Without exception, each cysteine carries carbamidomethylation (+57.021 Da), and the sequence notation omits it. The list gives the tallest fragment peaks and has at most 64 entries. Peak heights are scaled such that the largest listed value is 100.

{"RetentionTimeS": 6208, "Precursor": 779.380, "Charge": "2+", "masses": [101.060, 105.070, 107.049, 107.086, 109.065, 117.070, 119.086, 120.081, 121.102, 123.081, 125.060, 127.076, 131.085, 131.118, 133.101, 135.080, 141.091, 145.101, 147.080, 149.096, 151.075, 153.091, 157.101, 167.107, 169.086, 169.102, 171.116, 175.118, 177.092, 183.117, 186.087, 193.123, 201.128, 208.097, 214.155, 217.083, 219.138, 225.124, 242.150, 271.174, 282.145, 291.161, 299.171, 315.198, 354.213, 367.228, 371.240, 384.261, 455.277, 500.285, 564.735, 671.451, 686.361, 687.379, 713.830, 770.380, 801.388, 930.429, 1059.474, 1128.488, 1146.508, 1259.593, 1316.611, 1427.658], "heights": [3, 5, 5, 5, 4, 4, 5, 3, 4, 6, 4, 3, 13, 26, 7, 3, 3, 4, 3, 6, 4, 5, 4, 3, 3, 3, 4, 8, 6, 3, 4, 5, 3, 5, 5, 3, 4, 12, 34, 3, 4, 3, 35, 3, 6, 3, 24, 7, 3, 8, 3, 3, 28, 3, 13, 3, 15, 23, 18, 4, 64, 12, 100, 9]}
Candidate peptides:
* LQGLSEEDWEPVR | 0.99
Intensity explained: 68%
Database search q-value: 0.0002
From protein: Cytochrome c oxidase assembly protein COX16, mitochondrial (COX16, P47081)
Taxon: Saccharomyces cerevisiae
Residues the ladder does not order: L1-Q2, P11-V12
Interpreted peaks: y11 (1316.611); y9 (1146.508); b3 (299.171); b2 (242.150); y5 (686.361); y3 (371.240); y7 (930.429); y8 (1059.474); y6 (801.388); y12-H2O^2 (713.830); b2-NH3 (225.124); y10 (1259.593); y4 (500.285); y1 (175.118); y3-NH3 (354.213); a2 (214.155); y9-H2O (1128.488); int(QG) (186.087); b3-NH3 (282.145); prec-H2O^2 (770.380); a3 (271.174); int(SE) (217.083)

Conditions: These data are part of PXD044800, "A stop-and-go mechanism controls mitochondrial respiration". The sample material stems from Saccharomyces cerevisiae. Recorded for this sample: material: mitochondria. Peptides were generated by digestion with trypsin. Spectrometer: Orbitrap Exploris 480.